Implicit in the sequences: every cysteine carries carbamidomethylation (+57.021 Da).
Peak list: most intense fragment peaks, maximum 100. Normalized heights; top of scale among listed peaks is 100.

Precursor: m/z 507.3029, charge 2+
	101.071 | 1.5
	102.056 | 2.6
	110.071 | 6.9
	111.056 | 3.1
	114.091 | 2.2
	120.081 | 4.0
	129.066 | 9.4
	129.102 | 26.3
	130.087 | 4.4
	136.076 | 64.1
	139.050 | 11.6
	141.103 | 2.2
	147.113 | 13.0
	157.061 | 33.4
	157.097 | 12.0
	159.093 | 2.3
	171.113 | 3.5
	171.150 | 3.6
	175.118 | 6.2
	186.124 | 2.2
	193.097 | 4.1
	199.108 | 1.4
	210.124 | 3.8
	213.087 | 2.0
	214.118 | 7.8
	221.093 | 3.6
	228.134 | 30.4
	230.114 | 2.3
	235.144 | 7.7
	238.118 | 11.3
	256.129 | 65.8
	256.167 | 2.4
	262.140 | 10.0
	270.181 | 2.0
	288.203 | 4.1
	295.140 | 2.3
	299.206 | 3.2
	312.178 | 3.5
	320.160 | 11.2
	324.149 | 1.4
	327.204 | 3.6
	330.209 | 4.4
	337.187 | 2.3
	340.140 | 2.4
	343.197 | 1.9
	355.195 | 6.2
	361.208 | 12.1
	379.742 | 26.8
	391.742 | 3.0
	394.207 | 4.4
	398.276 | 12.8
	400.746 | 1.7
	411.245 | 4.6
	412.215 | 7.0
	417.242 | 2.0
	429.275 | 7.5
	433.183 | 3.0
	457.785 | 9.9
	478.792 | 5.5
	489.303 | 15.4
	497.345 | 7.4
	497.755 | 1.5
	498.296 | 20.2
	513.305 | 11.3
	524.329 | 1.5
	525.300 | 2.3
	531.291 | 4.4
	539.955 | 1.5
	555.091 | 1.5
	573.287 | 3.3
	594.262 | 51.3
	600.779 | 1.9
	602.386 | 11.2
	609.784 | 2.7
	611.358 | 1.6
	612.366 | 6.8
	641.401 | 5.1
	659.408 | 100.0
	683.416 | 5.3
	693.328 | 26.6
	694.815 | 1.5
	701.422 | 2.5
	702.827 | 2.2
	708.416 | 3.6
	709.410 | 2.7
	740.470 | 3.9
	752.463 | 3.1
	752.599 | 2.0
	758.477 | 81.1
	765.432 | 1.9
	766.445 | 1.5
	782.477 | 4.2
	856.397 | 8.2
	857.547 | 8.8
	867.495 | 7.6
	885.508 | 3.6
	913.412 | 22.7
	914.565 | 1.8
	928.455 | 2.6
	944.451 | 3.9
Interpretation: [+42.0106]-GGVVGIKVDK, very high
Error: -0.4 ppm; Share of listed intensity explained: 62%; Cleavages seen: 9 of 9; Source protein: Fructose-bisphosphate aldolase A (ALDOA, P04075); Residues: 102-111; Precursor neutral mass: 1012.591 Da
Identified fragments: y1 = 147.11 | y2 = 262.14 | y3 = 361.21 | y4 = 489.30 | y5 = 602.39 | y6 = 659.41 | y6 2+ = 330.21 | y7 = 758.48 | y7 2+ = 379.74 | y8 = 857.55 | y8 2+ = 429.28 | y9 = 914.57 | y9 2+ = 457.79 | b2 = 157.06 | b3 = 256.13 | b4 = 355.20 | b5 = 412.22 | b6 = 525.30 | b7 2+ = 327.20 | b8 = 752.46 | b9 = 867.50 | y1-H2O = 129.10 | y1-NH3 = 130.09 | y3-H2O = 343.20 | y6-H2O = 641.40 | y7-H2O = 740.47 | b2-H2O = 139.05 | b3-H2O = 238.12 | b4-H2O = 337.19 | b5-H2O = 394.21 | a2 = 129.07 | a3 = 228.13 | prec-H2O 2+ = 498.30 | GV internal = 157.10 | GI internal = 171.11 | GVV internal = 256.17 | VGI internal = 270.18 | GIK internal = 299.21 | VGIK internal = 398.28

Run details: The sample derives from Homo sapiens. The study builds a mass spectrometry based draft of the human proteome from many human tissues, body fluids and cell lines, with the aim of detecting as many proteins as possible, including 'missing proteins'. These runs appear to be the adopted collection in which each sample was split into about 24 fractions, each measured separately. Proteolysis was carried out with trypsin. Fragmentation mode: HCD.